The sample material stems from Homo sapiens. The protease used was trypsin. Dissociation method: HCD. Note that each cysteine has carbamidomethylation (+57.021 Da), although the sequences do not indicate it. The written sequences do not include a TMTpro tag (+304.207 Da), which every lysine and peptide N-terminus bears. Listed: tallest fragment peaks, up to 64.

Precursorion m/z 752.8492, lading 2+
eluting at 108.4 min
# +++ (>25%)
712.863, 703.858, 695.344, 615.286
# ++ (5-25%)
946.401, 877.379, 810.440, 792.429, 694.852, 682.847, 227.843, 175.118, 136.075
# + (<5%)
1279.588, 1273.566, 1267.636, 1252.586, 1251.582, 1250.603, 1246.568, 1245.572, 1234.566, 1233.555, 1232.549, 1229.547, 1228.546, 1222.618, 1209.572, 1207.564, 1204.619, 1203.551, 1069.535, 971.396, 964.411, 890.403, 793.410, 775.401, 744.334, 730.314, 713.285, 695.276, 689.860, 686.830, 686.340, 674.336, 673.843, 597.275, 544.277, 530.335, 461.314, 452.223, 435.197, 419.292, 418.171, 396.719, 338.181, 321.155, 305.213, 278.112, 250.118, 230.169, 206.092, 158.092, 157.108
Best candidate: RS(+79.97)FDYNYR
Conf.: 0.99
Also possible: none
Mass error: +0.4 ppm | Share of listed intensity explained: 55% | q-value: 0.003 | Source protein: Serine/arginine-rich splicing factor 10 (SRSF10, O75494) | Observed mass: 1503.684 Da | Peptide ends: one end was not made by the enzyme
Explained peaks: 136.075 imm(Y), 157.108 y1-H2O+, 158.092 y1-NH3+, 175.118 y1+, 250.118 internal YN-CO, 278.112 internal YN, 305.213 whole tag, 321.155 y2-NH3+, 338.181 y2+, 396.719 b4-H3PO4++, 435.197 y3-NH3+, 452.223 y3+, 461.314 b1+, 530.335 b2-H3PO4+, 597.275 y4-H2O+, 615.286 y4+, 703.858 p-H3PO4++, 713.285 y5-NH3+, 730.314 y5+, 744.334 p-NH3++, 792.429 b4-H3PO4+, 877.379 y6+, 890.403 b4+, 946.401 y7-H3PO4+, 1069.535 b6-H3PO4+